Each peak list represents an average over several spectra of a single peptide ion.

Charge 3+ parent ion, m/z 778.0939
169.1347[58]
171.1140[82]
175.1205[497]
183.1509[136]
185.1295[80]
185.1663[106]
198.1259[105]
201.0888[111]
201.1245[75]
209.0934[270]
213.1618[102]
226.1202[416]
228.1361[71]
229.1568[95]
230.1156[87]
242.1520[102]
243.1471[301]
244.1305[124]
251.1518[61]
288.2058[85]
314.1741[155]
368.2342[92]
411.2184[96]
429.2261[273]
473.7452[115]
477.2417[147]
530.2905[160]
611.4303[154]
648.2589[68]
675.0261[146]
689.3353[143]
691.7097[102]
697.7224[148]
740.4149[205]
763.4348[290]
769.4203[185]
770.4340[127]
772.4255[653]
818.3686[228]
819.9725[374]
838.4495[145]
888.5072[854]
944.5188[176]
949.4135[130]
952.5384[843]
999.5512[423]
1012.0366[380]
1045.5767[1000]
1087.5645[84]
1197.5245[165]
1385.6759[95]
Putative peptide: NKWQHINTWLERDIIPLR (confidence 0.90)
Mods: none; Calculated monoisotopic mass: 2331.2600 Da; Bond coverage: 8 of 17; Protein: Outer membrane usher protein FimD (fimD, P30130); Protein positions: 241-258; Species: Escherichia coli
Annotated peaks: 1045.5767 = y16^2; 888.5072 = y14^2; 952.5384 = y15^2; 772.4255 = precursor-NH3^3; 175.1205 = y1; 226.1202 = b2-NH3; 819.9725 = y13^2; 243.1471 = b2; 763.4348 = y12^2; 429.2261 = b3; 611.4303 = y5; 411.2184 = b3-H2O; 368.2342 = y3-NH3; 288.2058 = y2; 228.1361 = int IN; 251.1518 = int HI

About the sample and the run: The sample material stems from Escherichia coli. The fragmentation method was HCD.